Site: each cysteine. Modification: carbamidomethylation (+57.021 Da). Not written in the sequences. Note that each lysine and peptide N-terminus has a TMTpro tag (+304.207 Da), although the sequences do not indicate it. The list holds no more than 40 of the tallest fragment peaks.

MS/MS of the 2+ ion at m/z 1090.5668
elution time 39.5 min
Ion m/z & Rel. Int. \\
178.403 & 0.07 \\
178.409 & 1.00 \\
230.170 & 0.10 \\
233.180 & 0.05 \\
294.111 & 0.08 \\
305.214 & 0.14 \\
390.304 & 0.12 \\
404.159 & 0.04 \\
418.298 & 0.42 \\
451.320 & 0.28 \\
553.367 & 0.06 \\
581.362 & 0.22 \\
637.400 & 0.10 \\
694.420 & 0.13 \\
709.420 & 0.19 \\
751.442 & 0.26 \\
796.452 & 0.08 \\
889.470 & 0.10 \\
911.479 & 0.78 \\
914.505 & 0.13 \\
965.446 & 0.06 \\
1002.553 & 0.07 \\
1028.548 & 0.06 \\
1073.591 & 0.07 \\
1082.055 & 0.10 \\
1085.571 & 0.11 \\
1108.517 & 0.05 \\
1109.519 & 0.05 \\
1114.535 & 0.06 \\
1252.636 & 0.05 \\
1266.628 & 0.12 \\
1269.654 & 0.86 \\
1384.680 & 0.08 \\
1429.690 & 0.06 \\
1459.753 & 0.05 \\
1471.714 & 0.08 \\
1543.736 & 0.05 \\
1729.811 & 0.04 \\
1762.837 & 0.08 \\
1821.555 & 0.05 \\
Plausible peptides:
#1 LYQSDPSGNYGGWK, confident, 99%
Modified residues: only the fixed ones
Precursor mass error: -0.2 ppm
Organism: Homo sapiens
Precursor neutral mass: 2179.119 Da
Matched peaks:
mz,ion
305.214,cleaved tag
390.304,a1
418.298,b1
451.320,y1
553.367,a2
581.362,b2
637.400,y2
694.420,y3
709.420,b3
751.442,y4
796.452,b4
911.479,b5
914.505,y5
1028.548,y6
1082.055,parent-NH3^2
1085.571,y7
1252.636,y9-NH3
1266.628,b9
1269.654,y9
1384.680,y10
1429.690,b10
1471.714,y11
1543.736,b12
1729.811,b13
1762.837,y13

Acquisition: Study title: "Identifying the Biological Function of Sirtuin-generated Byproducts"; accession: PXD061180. The sample was prepared from Homo sapiens. Sample conditions: strain: HCT116; material: cell lysate; extract: soluble fraction after 48-58 °C heat gradient; multiplexed treatments: water control, O-acetyl-ADP-ribose, ADP-ribose, nicotinamide, NAD, AMP (1 mM each). The digesting enzyme was trypsin. The peptide ions were fragmented by HCD; the mass spectrometer was Orbitrap Fusion Lumos.